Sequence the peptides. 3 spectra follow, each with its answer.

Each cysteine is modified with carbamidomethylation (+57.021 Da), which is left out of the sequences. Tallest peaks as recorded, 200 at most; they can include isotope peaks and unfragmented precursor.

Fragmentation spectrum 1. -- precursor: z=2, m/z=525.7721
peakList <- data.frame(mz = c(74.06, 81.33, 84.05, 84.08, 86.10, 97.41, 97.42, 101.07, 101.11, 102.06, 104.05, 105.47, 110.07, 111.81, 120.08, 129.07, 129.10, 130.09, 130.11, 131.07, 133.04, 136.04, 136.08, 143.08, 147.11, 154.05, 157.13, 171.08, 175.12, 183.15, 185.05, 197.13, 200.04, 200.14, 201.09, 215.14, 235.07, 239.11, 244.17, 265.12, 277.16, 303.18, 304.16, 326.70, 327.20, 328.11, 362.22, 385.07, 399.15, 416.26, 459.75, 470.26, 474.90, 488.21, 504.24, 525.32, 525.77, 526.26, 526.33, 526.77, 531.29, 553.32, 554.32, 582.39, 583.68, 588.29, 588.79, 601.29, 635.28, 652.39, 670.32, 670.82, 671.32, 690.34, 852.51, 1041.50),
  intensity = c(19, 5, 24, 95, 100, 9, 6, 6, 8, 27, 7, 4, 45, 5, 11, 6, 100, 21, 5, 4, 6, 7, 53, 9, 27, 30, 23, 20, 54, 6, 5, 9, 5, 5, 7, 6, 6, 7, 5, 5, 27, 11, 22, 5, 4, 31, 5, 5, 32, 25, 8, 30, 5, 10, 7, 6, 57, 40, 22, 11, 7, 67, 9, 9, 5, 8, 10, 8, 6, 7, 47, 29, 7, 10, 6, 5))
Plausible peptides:
- [-17.0265]-QSEAVHLQR	very high, 99%
Cleavages seen: 7 of 8
Peak annotations:
* 84.05 = a1
* 86.10 = imm. L/I
* 101.07 = imm. Q
* 102.06 = imm. E
* 110.07 = imm. H
* 171.08 = a2
* 175.12 = y1
* 201.09 = internal EA
* 277.16 = y4 2+
* 303.18 = y2
* 326.70 = y5 2+
* 328.11 = b3
* 362.22 = y6 2+
* 399.15 = b4
* 416.26 = y3
* 470.26 = y8 2+
* 525.77 = prec 2+
* 553.32 = y4
* 554.32 = y4 M+1
* 635.28 = b6
* 652.39 = y5

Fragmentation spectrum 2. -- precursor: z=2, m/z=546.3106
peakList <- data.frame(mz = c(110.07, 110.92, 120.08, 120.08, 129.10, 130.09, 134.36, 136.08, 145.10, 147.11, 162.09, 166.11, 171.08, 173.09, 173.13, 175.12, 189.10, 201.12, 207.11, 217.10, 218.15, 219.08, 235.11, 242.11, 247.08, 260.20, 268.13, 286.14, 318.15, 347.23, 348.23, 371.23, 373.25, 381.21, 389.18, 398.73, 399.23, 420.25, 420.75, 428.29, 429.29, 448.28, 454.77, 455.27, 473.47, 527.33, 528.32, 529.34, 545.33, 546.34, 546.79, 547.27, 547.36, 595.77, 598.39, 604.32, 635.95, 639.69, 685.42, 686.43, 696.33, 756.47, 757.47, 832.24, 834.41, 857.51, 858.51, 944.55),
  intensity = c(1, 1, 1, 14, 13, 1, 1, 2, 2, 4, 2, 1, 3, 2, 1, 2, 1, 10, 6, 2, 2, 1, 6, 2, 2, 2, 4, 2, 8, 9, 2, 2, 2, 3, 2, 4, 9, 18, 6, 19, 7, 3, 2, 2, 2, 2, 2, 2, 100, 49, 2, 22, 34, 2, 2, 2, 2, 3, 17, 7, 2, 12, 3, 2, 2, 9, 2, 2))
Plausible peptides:
- FSTASAVPLAK	very high, 99%
Cleavages seen: 8 of 10
Peak annotations:
* 120.08 = imm. F
* 129.10 = y1-H2O
* 130.09 = y1-NH3
* 145.10 = internal TA-CO
* 147.11 = y1
* 173.09 = internal TA
* 201.12 = y2-NH3
* 207.11 = a2
* 217.10 = b2-H2O
* 218.15 = y2
* 235.11 = b2
* 318.15 = b3-H2O
* 389.18 = b4-H2O
* 420.25 = y9-H2O 2+
* 420.75 = y9-H2O 2+ M+1
* 428.29 = y4
* 429.29 = y4 M+1
* 598.39 = y6
* 685.42 = y7
* 686.43 = y7 M+1
* 756.47 = y8
* 757.47 = y8 M+1
* 857.51 = y9
* 858.51 = y9 M+1
* 944.55 = y10

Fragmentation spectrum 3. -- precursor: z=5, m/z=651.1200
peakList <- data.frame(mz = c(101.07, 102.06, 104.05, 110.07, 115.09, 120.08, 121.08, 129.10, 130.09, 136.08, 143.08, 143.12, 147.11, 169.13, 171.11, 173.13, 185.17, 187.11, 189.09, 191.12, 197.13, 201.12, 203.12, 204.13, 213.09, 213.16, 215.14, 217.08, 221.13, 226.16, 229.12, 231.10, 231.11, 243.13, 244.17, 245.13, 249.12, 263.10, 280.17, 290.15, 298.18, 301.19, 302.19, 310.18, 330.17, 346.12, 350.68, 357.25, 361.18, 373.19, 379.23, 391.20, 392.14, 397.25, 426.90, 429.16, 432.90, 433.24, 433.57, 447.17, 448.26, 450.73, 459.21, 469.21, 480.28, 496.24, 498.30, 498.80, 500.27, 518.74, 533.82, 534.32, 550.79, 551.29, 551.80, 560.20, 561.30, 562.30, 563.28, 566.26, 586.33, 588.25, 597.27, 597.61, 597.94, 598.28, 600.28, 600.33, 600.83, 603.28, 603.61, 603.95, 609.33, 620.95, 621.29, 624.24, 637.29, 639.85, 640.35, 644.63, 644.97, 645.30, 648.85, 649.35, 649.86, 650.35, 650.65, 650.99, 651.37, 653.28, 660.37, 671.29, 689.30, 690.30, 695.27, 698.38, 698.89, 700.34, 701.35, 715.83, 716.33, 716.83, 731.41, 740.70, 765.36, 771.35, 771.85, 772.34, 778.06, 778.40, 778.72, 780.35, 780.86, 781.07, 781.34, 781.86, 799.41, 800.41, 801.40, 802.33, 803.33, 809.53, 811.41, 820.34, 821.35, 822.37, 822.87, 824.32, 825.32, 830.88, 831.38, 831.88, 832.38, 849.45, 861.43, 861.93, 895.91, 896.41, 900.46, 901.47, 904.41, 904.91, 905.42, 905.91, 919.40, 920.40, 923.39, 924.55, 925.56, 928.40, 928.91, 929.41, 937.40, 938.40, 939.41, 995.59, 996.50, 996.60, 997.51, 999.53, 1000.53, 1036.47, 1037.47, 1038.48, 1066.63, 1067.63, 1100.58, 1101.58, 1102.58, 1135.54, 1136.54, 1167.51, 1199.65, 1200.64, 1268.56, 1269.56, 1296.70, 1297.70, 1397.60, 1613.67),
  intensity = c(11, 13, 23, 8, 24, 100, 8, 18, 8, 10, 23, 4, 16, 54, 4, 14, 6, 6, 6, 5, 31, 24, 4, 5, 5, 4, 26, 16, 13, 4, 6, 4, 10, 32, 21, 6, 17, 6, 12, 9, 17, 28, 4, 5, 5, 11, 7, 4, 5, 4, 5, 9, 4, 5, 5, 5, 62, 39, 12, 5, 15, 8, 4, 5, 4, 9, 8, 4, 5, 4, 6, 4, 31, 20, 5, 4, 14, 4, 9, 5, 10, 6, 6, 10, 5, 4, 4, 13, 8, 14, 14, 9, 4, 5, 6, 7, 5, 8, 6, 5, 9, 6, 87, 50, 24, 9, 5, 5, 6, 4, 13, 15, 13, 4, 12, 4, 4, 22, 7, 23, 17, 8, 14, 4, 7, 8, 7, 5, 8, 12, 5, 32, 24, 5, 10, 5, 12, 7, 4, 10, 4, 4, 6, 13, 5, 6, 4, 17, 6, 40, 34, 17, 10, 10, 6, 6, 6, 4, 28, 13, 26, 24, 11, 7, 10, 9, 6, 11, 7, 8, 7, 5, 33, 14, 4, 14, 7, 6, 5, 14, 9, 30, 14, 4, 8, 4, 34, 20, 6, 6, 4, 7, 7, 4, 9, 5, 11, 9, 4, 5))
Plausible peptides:
- LESEETMVLEAHDAQGDVPVTVTVHDFPGK picked at isotope +1	high, 90%
Cleavages seen: 20 of 29
Peak annotations:
* 101.07 = imm. Q
* 102.06 = imm. E
* 104.05 = imm. M
* 110.07 = imm. H
* 120.08 = imm. F
* 121.08 = imm. F M+1
* 129.10 = y1-H2O
* 130.09 = y1-NH3
* 147.11 = y1
* 169.13 = internal VP-CO
* 173.13 = internal VT-CO
* 185.17 = internal VL-CO
* 187.11 = y2-NH3
* 189.09 = internal ES-CO
* 197.13 = internal VP
* 201.12 = internal VT
* 204.13 = y2
* 213.09 = internal ET-H2O
* 213.16 = internal VL
* 215.14 = a2
* 217.08 = internal ES
* 231.10 = internal ET
* 243.13 = b2
* 245.13 = internal FP
* 263.10 = internal DF
* 280.17 = internal PVT-H2O
* 298.18 = internal PVT
* 301.19 = y3
* 302.19 = y3 M+1
* 330.17 = b3
* 346.12 = internal ESE
* 350.68 = y6 2+
* 397.25 = internal VPVT
* 432.90 = y12 3+
* 433.24 = y12 3+ M+1
* 433.57 = y12 3+ M+2
* 447.17 = internal SEET
* 448.26 = y4
* 450.73 = y8 2+
* 459.21 = b4
* 498.30 = internal PVTVT
* 500.27 = y9 2+
* 550.79 = y10 2+
* 551.29 = y10 2+ M+1
* 551.80 = y10 2+ M+2
* 563.28 = y5
* 588.25 = b5
* 600.33 = y11 2+
* 600.83 = y11 2+ M+1
* 639.85 = y12-H2O 2+
* 640.35 = y12-H2O 2+ M+1
* 648.85 = y12 2+
* 649.35 = y12 2+ M+1
* 649.86 = y12 2+ M+2
* 650.35 = y12 2+ M+3
* 671.29 = b6-H2O
* 689.30 = b6
* 690.30 = b6 M+1
* 698.38 = y13 2+
* 698.89 = y13 2+ M+1
* 700.34 = y6
* 701.35 = y6 M+1
* 778.06 = y22 3+
* 778.40 = y22 3+ M+1
* 799.41 = y7
* 802.33 = b7-H2O
* 803.33 = b7-H2O M+1
* 820.34 = b7
* 821.35 = b7 M+1
* 900.46 = y8
* 919.40 = b8
* 928.40 = b17 2+
* 928.91 = b17 2+ M+1
* 929.41 = b17 2+ M+2
* 999.53 = y9
* 1000.53 = y9 M+1
* 1100.58 = y10
* 1101.58 = y10 M+1
* 1102.58 = y10 M+2
* 1199.65 = y11
* 1200.64 = y11 M+1
* 1296.70 = y12
* 1297.70 = y12 M+1

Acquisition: The biological source of the sample is Homo sapiens. Protease used: trypsin. Fragmented by HCD.